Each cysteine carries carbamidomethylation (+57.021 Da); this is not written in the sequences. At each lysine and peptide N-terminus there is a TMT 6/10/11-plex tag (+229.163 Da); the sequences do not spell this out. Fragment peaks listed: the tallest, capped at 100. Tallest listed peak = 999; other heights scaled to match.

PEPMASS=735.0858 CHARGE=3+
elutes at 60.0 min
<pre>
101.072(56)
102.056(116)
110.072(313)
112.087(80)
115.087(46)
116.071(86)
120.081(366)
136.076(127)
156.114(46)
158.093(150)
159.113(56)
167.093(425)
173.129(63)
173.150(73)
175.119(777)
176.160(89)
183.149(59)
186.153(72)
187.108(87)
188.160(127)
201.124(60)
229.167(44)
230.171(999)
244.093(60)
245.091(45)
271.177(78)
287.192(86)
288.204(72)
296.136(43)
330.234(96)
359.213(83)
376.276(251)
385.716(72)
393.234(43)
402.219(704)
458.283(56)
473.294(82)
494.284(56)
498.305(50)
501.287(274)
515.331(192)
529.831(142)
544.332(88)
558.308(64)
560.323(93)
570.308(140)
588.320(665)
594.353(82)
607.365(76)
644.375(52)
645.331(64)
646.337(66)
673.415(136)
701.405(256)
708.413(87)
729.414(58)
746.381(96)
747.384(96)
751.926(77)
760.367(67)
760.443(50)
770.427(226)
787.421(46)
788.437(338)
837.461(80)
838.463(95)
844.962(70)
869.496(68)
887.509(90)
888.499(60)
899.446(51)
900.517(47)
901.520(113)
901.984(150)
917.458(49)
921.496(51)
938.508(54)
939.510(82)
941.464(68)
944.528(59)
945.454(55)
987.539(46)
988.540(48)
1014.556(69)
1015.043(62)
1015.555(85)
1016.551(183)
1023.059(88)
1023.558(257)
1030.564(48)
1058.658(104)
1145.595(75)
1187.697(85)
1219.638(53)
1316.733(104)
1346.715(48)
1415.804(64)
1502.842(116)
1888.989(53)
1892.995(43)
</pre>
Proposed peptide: GDVSISVEEGKENLLR
Estimated confidence: 0.99
PTMs: only the fixed ones
Elemental formula: C89[13C]8H165N23[15N]2O32
Calculated mass: 2202.2262 Da
Mass error: +4.3 ppm
Intensity explained: 60%
Taxon: Mus musculus
Precursor neutral mass: 2202.236 Da
Order taken from the database: G10-K11
Identified fragments: 102.06 [imm. E], 112.09 [imm. R-17], 158.09 [y1-17], 159.11 [VS-28 internal], 173.13 [SI-28 internal], 175.12 [y1], 187.11 [VS internal], 201.12 [SI internal], 230.17 [whole tag], 244.09 [EN internal], 271.18 [y2-17], 287.19 [b1], 288.20 [y2], 402.22 [b2], 473.29 [a3], 498.31 [y4-17], 501.29 [b3], 515.33 [y4], 529.83 [y7(2+)], 544.33 [EGK internal], 560.32 [a4], 570.31 [b4-18], 588.32 [b4], 594.35 [y8(2+)], 644.38 [y5], 701.41 [b5], 708.41 [y10(2+)], 729.41 [p-17(3+)], 751.93 [y11(2+)], 760.44 [a6], 770.43 [b6-18], 788.44 [b6], 844.96 [b12(2+)], 869.50 [b7-18], 887.51 [b7], 901.52 [y14(2+)], 901.98 [b13(2+)], 1016.55 [b8], 1058.66 [y7], 1145.60 [b9], 1187.70 [y8], 1316.73 [y9], 1415.80 [y10], 1502.84 [y11]

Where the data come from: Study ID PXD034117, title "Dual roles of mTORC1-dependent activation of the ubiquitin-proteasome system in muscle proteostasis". The analysed material came from Mus musculus. Sample conditions: material: skeletal muscle. The peptides result from digestion with trypsin. Recorded on Q Exactive HF.